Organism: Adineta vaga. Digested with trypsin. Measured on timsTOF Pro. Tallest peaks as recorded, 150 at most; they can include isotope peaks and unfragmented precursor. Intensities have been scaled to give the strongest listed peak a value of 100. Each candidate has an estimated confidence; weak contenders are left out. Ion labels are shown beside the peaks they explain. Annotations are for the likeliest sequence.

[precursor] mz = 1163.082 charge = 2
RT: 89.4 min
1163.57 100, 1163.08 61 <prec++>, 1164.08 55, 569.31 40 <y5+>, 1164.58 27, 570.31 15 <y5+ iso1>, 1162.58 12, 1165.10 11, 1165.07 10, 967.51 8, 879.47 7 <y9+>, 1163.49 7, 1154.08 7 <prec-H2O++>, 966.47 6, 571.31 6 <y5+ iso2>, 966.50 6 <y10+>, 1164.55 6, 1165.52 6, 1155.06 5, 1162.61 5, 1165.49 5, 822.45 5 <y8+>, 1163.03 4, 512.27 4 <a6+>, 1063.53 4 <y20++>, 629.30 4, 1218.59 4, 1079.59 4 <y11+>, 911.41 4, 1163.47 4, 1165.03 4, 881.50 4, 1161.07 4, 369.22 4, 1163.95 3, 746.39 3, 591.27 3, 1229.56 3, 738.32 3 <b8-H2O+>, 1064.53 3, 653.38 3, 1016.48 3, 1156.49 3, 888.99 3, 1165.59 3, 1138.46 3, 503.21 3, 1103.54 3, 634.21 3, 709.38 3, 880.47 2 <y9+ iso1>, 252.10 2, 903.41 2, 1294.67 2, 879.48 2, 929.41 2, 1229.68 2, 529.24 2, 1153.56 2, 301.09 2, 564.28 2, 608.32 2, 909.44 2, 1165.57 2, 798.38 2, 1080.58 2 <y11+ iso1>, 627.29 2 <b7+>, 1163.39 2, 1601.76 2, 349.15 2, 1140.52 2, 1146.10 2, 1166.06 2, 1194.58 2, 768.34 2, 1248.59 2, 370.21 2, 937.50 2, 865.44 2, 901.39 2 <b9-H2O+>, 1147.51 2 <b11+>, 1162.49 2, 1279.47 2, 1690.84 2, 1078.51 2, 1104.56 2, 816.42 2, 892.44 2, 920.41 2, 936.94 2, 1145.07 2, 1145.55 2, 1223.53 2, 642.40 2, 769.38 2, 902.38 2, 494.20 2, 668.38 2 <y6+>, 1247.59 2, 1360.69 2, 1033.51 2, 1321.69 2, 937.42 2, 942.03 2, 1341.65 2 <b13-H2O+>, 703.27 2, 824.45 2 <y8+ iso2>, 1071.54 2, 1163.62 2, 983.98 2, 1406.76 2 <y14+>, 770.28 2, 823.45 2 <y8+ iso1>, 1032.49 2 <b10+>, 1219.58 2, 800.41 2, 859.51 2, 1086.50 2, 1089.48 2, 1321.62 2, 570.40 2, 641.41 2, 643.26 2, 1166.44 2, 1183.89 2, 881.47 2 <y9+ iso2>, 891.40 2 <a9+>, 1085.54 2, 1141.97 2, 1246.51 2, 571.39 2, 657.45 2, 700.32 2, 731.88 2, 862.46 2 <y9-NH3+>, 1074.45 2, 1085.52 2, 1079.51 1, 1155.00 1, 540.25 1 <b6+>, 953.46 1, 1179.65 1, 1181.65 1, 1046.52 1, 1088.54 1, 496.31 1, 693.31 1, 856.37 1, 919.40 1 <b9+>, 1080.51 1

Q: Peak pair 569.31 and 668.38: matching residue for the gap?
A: Peak-to-peak difference 99.07; matches valine (V), residue mass 99.07.

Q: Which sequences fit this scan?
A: AGAGPWSEYLDVLSGPGVPEAPR (confidence 0.99)